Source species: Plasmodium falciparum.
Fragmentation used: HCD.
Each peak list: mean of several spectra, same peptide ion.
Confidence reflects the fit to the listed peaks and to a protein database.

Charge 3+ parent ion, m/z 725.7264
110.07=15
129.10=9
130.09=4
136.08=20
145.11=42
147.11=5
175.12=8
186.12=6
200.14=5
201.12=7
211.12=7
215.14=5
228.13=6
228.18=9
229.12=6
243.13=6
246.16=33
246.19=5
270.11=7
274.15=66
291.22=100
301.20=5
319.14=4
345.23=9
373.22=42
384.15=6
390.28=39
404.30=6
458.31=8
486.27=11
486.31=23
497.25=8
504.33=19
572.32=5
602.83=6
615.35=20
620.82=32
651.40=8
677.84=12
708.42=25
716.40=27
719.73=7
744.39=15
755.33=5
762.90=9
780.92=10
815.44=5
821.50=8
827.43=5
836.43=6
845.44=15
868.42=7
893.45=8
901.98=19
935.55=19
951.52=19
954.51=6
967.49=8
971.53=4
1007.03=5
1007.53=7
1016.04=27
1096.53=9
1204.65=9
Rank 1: [+144.1021]-EVLEEARPGDNIGFNVK[+144.1021], almost certain
Modified residues: an iTRAQ 4-plex tag on the N-terminus and an iTRAQ 4-plex tag on K17
Elemental formula: C90[13C]6H155N25[15N]2O30
Monoisotopic mass: 2174.1575 Da
Matched intensity: 79%
Residues the ladder does not order: P8-D10
Peak identities: y1 = 291.22; y2 = 390.28; y3 = 504.33; y4 = 651.40; y5 = 708.42; y6 = 821.50; y7 = 935.55; y10 = 1204.65; y10++ = 602.83; y12++ = 716.40; y13++ = 780.92; y14++ = 845.44; y15++ = 901.98; y16++ = 951.52; b1 = 274.15; b2 = 373.22; b3 = 486.31; b4 = 615.35; b5 = 744.39; b6 = 815.44; b7 = 971.53; b7++ = 486.27; b10++ = 620.82; b11++ = 677.84; b13++ = 762.90; b14++ = 836.43; b15++ = 893.45; b7-NH3 = 954.51; b14-H2O++ = 827.43; a1 = 246.16; a2 = 345.23; a3 = 458.31; precursor-H2O+++ = 719.73; int(NI-CO) = 200.14; int(LE-CO) = 215.14; int(NI) = 228.13; int(LE) = 243.13; int(PGD) = 270.11; int(GFN) = 319.14; int(PGDN) = 384.15; intact tag = 145.11